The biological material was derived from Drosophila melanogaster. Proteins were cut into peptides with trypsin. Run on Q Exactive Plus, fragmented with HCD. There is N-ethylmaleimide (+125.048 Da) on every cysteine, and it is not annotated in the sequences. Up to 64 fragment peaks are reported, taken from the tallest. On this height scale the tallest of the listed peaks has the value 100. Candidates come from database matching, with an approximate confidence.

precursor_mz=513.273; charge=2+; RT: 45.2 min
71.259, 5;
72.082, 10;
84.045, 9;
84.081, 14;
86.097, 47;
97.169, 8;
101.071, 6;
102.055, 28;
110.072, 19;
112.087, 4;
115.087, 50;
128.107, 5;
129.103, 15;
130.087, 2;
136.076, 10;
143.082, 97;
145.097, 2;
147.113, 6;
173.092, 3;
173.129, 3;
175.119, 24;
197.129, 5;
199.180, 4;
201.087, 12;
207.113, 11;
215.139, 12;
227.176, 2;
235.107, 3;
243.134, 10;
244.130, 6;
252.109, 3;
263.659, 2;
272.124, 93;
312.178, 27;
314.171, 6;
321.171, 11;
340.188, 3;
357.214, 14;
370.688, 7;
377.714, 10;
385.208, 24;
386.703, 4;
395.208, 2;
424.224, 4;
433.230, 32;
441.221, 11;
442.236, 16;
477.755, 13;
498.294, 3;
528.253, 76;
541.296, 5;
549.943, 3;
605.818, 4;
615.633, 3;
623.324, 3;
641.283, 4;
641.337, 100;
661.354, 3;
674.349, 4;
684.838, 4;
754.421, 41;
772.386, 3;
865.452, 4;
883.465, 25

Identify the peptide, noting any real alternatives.
AAEILSEHR (prob. 99%)

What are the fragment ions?
84.045 imm(E-H2O); 86.097 imm(L/I); 102.055 imm(E); 110.072 imm(H); 112.087 imm(R-NH3); 115.087 a2; 143.082 b2; 173.092 AE-CO internal; 175.119 y1; 199.180 IL-CO internal; 201.087 AE internal; 215.139 EI-CO internal; 227.176 IL internal; 243.134 EI internal; 244.130 a3; 272.124 b3; 312.178 y2; 314.171 AEI internal; 321.171 y5++; 357.214 a4; 377.714 y6++; 385.208 b4; 433.230 y7-H2O++; 441.221 y3; 442.236 y7++; 477.755 y8++; 498.294 b5; 528.253 y4; 623.324 y5-H2O; 641.337 y5; 754.421 y6; 865.452 y7-H2O; 883.465 y7